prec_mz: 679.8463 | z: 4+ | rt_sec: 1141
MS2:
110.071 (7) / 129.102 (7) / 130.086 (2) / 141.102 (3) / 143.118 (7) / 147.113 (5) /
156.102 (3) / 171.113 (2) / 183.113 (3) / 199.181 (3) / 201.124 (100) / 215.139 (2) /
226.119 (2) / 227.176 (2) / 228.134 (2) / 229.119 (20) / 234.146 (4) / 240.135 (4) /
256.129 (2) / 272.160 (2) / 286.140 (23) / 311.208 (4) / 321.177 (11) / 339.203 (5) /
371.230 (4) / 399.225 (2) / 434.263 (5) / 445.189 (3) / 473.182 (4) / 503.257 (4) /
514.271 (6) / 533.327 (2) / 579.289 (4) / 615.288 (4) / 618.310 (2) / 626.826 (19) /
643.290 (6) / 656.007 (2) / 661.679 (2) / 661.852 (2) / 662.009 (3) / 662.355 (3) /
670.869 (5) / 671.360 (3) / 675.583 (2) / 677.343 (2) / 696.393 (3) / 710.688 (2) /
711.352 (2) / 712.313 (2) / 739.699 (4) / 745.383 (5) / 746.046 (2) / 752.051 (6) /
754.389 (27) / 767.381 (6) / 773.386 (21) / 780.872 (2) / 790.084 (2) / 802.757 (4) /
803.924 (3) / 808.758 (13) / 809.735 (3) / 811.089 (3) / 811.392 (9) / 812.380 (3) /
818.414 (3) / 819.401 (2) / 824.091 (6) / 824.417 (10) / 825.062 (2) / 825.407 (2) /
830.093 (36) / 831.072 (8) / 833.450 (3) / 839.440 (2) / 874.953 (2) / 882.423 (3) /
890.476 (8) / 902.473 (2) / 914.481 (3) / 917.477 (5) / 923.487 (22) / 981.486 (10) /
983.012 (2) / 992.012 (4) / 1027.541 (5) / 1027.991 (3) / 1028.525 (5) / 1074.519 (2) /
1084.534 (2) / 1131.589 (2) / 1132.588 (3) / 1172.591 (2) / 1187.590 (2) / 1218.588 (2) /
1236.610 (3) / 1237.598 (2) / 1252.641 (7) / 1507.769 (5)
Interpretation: DIGITSM(ox)HPAAVPGTPQHGHYVISSK, 99%
Monoisotopic mass: 2715.3439 Da; Precursor mass error: +4.5 ppm; Bonds covered: 22 of 25; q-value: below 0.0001; Order taken from the database: D1-I2, P13-G14, P16-Q17
Peak assignments: [(110.071, "immonium H"), (129.102, "y1-18"), (130.086, "y1-17"), (143.118, "internal-IG-28"), (147.113, "y1"), (171.113, "internal-IG"), (201.124, "a2"), (215.139, "internal-IT"), (226.119, "internal-PQ"), (229.119, "b2"), (234.146, "y2"), (240.135, "internal-PAA"), (256.129, "internal-PGT"), (272.160, "internal-GIT"), (286.140, "b3"), (321.177, "y3"), (339.203, "internal-PAAV"), (371.230, "a4"), (399.225, "b4"), (434.263, "y4"), (473.182, "internal-TSM(ox)H"), (503.257, "y14^3+"), (514.271, "y9^2+"), (533.327, "y5"), (618.310, "y11-17^2+"), (626.826, "y11^2+"), (661.679, "y19^3+"), (662.009, "y19^3+ iso1"), (675.583, "prec-17^4+"), (677.343, "y12^2+"), (696.393, "y6"), (710.688, "y20^3+"), (739.699, "y21^3+"), (745.383, "y14-18^2+"), (754.389, "y14^2+"), (773.386, "y22^3+"), (803.924, "y15^2+"), (811.089, "y23^3+"), (830.093, "y24^3+"), (833.450, "y7"), (839.440, "y16^2+"), (874.953, "y17^2+"), (890.476, "y8"), (914.481, "y18-18^2+"), (923.487, "y18^2+"), (983.012, "y19-18^2+"), (992.012, "y19^2+"), (1027.541, "y9"), (1252.641, "y11"), (1507.769, "y14")]

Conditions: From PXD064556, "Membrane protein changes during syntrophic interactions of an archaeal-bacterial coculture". The study covers Nitratidesulfovibrio vulgaris str. Hildenborough and Methanococcus maripaludis S2. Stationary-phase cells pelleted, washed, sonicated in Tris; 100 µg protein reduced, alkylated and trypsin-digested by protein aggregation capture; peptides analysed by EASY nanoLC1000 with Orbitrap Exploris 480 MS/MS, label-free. The sample: treatment: monoculture; material: whole cells; medium: CCMA medium, anaerobic, 37 °C; time: stationary phase. enzyme=trypsin. Which instrument and fragmentation? Orbitrap Exploris 480 and HCD.